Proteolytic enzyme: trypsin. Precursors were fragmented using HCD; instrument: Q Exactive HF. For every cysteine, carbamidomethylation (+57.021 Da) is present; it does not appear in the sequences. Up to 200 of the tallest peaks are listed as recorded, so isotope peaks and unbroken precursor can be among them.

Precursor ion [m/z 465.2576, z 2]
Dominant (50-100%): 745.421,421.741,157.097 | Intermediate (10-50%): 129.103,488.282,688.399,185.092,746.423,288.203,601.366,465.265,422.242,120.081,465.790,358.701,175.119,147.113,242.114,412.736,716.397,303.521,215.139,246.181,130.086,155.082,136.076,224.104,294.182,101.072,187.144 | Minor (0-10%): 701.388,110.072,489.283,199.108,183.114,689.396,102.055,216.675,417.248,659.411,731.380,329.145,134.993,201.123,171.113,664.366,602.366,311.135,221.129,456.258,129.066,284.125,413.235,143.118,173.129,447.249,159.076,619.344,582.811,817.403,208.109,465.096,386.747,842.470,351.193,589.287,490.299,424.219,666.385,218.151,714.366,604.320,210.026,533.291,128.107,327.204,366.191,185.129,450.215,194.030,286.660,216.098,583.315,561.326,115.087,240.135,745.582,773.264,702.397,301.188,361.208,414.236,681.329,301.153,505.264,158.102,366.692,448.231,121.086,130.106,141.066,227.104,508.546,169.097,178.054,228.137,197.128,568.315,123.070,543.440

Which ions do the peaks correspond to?
ion	m/z
y1	175.119
y2	288.203
y3	417.248
y4	488.282
y5	601.366
y5(2+)	301.188
y6	688.399
y7	745.421
y8	842.470
y8(2+)	421.741
b2	185.092
b3	242.114
b4	329.145
y8-18(2+)	412.736
b3-18	224.104
b4-18	311.135
b5-18	424.219
a2	157.097
a4	301.153
internal-PG	155.082
internal-SI-28	173.129
internal-SI-18	183.114
internal-IA	185.129
internal-SI	201.123
E immonium	102.055
a2 isotope	158.102
y8-18(2+) isotope	413.235
y8(2+) isotope	422.242
y4 isotope	489.283
y5 isotope	602.366
y6 isotope	689.396
y7 isotope	746.423

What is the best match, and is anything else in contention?
#1 SPGSIAELR (prob. 99%)

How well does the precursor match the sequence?
The theoretical value, m/z 465.2562, yields a relative error of +3.1 ppm.

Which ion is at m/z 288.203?
At m/z 288.203: y2, corresponding to the last 2 residues (LR), charge 1+.

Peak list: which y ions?
y1, y2, y3, y4, y5, y6, y7 and y8.